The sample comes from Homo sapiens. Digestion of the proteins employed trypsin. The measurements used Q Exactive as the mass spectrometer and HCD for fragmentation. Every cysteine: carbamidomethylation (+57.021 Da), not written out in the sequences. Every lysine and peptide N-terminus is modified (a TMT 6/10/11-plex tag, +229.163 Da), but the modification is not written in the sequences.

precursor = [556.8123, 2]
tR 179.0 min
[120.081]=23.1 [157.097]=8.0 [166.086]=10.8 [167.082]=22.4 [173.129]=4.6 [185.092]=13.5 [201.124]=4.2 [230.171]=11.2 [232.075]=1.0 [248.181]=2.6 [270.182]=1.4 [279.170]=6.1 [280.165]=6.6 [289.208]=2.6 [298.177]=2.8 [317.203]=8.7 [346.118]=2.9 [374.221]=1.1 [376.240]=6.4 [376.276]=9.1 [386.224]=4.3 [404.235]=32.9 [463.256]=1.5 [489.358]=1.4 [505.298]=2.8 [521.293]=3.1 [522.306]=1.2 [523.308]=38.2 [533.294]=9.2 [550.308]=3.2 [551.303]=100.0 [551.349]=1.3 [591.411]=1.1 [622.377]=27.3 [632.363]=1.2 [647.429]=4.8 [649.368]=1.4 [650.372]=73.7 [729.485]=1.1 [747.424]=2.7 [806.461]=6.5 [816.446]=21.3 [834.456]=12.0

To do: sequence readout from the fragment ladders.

The precursor m/z of 556.8123 at charge 2+ translates to a neutral mass of 1111.610 Da.

y ladder as read from the C-terminus, with water plus a proton (19.018) as the base:
y1 166.086: +147.068 = F
y2 279.170: +113.084 = L/I
y4 463.256: +184.086 = a gap, perhaps P + S
From the last y ion to the intact peptide (MH+): 649.36 = a stretch of undetermined residues

b ladder, starting at 1.007 for a proton, read from the N-terminus:
b1 317.203: +316.196 = S with the terminal +229.16
b2 404.235: +87.032 = S
b3 551.303: +147.068 = F
b4 650.372: +99.069 = V
b5 747.424: +97.052 = P
b6 834.456: +87.032 = S
MH+ minus water minus the last b ion: 260.15 = a gap, perhaps F + L/I

The matched sequence, SSFVPSLF, has a theoretical mass of 1111.612 Da. The masses do not tell L from I, so that choice is not read from the ladders.

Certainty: high
Annotation: 166.09: y1; 279.17: y2; 463.26: y4; 317.20: b1; 404.24: b2; 551.30: b3; 650.37: b4; 747.42: b5; 834.46: b6; 386.22: b2-H2O; 533.29: b3-H2O; 632.36: b4-H2O; 816.45: b6-H2O; 289.21: a1; 376.24: a2; 523.31: a3; 622.38: a4; 806.46: a6; 157.10: PS-CO internal; 167.08: PS-H2O internal; 173.13: SL-CO internal; 185.09: PS internal; 201.12: SL internal; 280.17: PSL-H2O internal; 298.18: PSL internal; 120.08: imm. F; 230.17: tag ion